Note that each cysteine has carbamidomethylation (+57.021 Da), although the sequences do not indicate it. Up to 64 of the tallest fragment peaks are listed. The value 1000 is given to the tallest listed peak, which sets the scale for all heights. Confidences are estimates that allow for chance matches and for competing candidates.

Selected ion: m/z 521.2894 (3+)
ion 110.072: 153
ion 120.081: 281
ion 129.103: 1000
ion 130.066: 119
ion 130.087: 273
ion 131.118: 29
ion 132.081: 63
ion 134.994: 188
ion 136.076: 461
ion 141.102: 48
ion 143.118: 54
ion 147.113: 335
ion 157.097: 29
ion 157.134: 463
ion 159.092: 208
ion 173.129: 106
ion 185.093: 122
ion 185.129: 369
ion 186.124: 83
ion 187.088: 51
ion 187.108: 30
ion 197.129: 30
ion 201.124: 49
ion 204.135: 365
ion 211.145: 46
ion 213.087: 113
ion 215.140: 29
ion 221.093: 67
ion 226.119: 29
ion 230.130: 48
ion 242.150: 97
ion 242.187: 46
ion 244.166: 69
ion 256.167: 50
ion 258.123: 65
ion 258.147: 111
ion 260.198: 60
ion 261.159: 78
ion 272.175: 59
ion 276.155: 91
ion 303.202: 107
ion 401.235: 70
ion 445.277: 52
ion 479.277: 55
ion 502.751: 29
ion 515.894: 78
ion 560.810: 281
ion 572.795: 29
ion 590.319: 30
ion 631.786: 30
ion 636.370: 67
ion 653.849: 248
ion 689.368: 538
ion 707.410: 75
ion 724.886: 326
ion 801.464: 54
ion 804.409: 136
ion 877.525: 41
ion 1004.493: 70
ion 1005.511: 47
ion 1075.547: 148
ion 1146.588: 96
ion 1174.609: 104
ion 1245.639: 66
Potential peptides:
1) LAAWYQRVEAAVGK (very strong)
Elemental formula: C72H112N20O19
Matched intensity: 63%
Bond coverage: 9 of 13
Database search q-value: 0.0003
Protein match: Glutathione S-transferase theta-1 (Gstt1, Q64471)
Location: 191-204
Organism: Mus musculus
Neutral mass: 1560.846 Da
Order taken from the database: Q6-E9
Annotation:
ion 110.072: 153 = unassigned
ion 120.081: 281 = unassigned
ion 129.103: 1000 = y1-H2O
ion 130.066: 119 = unassigned
ion 130.087: 273 = y1-NH3
ion 131.118: 29 = unassigned
ion 132.081: 63 = unassigned
ion 134.994: 188 = unassigned
ion 136.076: 461 = Imm-Y
ion 141.102: 48 = unassigned
ion 143.118: 54 = unassigned
ion 147.113: 335 = y1
ion 157.097: 29 = internal VG
ion 157.134: 463 = a2
ion 159.092: 208 = Imm-W
ion 173.129: 106 = unassigned
ion 185.093: 122 = unassigned
ion 185.129: 369 = b2
ion 186.124: 83 = y2-H2O
ion 187.088: 51 = unassigned
ion 187.108: 30 = y2-NH3
ion 197.129: 30 = unassigned
ion 201.124: 49 = unassigned
ion 204.135: 365 = y2
ion 211.145: 46 = unassigned
ion 213.087: 113 = unassigned
ion 215.140: 29 = unassigned
ion 221.093: 67 = unassigned
ion 226.119: 29 = unassigned
ion 230.130: 48 = internal AW-CO
ion 242.150: 97 = internal AAV
ion 242.187: 46 = unassigned
ion 244.166: 69 = unassigned
ion 256.167: 50 = b3
ion 258.123: 65 = internal AW
ion 258.147: 111 = unassigned
ion 260.198: 60 = unassigned
ion 261.159: 78 = unassigned
ion 272.175: 59 = unassigned
ion 276.155: 91 = unassigned
ion 303.202: 107 = y3
ion 401.235: 70 = unassigned
ion 445.277: 52 = y5
ion 479.277: 55 = y9++
ion 502.751: 29 = unassigned
ion 515.894: 78 = unassigned
ion 560.810: 281 = y10++
ion 572.795: 29 = unassigned
ion 590.319: 30 = unassigned
ion 631.786: 30 = unassigned
ion 636.370: 67 = unassigned
ion 653.849: 248 = y11++
ion 689.368: 538 = y12++
ion 707.410: 75 = unassigned
ion 724.886: 326 = y13++
ion 801.464: 54 = unassigned
ion 804.409: 136 = unassigned
ion 877.525: 41 = unassigned
ion 1004.493: 70 = unassigned
ion 1005.511: 47 = unassigned
ion 1075.547: 148 = unassigned
ion 1146.588: 96 = unassigned
ion 1174.609: 104 = unassigned
ion 1245.639: 66 = unassigned

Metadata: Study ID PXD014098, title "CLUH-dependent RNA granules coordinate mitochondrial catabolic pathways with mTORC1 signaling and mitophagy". Biological source: Mus musculus. The sample: material: primary hepatocytes; genotype: liver-specific Cluh knockout. Peptides were generated by digestion with trypsin. Precursors were fragmented using HCD; instrument: Q Exactive.